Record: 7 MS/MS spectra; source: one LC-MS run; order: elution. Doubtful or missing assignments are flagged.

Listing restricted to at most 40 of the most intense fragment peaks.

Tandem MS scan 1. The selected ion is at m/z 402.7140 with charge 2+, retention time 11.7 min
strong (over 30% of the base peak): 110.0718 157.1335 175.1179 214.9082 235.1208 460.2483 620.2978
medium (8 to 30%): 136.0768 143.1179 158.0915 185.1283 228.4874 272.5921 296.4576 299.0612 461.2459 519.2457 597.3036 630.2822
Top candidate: ALTDTQR
Est. probability: 40%
Could also be: something else - 60%
Observed mass: 803.413 Da
Labelled peaks:
a2: 157.13
y1-NH3: 158.09
y1: 175.12
b2: 185.13
y4: 519.25
y5: 620.30

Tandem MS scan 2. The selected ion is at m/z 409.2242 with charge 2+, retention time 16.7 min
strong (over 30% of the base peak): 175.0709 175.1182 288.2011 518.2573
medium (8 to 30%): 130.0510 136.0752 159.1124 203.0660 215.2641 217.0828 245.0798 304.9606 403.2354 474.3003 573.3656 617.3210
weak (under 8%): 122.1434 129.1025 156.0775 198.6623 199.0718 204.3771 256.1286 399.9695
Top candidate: ETLADLR
Est. probability: 25%
Could also be: DEVTVVR - 15%; something else - 60%
More than one sequence is compatible with the scan.
Observed mass: 816.434 Da
Labelled peaks for the first candidate:
y1: 175.12
y2: 288.20
y3: 403.24

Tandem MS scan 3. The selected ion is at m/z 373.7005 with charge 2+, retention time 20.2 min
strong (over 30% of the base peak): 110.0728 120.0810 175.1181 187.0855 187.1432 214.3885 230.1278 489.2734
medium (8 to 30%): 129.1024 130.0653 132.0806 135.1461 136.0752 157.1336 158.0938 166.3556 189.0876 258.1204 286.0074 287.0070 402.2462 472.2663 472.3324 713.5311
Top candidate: AWSLGGR
Est. probability: 45%
Could also be: something else - 55%
Observed mass: 745.386 Da
Labelled peaks:
y1-NH3: 158.09
y1: 175.12
a2: 230.13
b2: 258.12
y4: 402.25
y5: 489.27

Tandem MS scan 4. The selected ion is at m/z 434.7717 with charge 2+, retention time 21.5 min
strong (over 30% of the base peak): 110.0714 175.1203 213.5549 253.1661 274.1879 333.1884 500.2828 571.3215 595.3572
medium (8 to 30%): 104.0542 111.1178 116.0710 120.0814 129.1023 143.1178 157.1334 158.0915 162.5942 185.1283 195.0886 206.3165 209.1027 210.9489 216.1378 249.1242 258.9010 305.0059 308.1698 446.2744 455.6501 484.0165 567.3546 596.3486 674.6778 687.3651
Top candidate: IRVPEVR
Est. probability: 25%
Could also be: something else - 75%
Observed mass: 867.529 Da
Labelled peaks:
y1-NH3: 158.09
y1: 175.12
b2-NH3: 253.17
y2: 274.19
y4: 500.28
b5: 595.36

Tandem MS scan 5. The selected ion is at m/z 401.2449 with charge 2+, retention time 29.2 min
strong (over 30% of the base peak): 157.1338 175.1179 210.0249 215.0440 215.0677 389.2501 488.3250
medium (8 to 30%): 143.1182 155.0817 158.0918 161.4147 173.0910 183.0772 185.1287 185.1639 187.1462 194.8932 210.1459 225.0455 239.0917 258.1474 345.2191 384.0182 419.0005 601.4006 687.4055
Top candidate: unassigned
Observed mass: 800.475 Da

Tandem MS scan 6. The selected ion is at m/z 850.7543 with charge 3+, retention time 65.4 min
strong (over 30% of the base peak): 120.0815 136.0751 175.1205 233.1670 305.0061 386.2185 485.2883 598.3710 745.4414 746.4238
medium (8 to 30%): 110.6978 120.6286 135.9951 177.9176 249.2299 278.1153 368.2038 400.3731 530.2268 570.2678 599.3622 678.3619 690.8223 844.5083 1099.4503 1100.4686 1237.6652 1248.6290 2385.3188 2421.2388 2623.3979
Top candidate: unassigned
Observed mass: 2549.241 Da

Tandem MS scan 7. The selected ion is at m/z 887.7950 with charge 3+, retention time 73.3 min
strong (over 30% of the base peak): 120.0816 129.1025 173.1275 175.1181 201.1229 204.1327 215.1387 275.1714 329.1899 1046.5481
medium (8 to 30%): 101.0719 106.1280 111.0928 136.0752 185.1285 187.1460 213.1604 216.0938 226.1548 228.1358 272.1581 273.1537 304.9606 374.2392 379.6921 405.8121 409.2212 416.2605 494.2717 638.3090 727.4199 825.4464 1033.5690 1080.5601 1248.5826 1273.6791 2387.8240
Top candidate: unassigned
Observed mass: 2660.363 Da

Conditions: The sample under study is from Mycobacterium tuberculosis. Proteogenomic and multi-omics characterisation of Mycobacterium tuberculosis strain RUS_B0, a representative of the Beijing B0/W148 cluster, compared with reference strain H37Rv. Label-free proteomics of cultured cells was combined with genome and RNA-seq data to find expression differences, correct gene start sites and identify new genes; the H37Rv proteome came from a separate dataset. Sample details: material: cells; medium: Middlebrook 7H9 with OADC; extract: whole-cell lysate, in-gel trypsin digest. The protease here was trypsin. The instrument in this experiment was Q Exactive.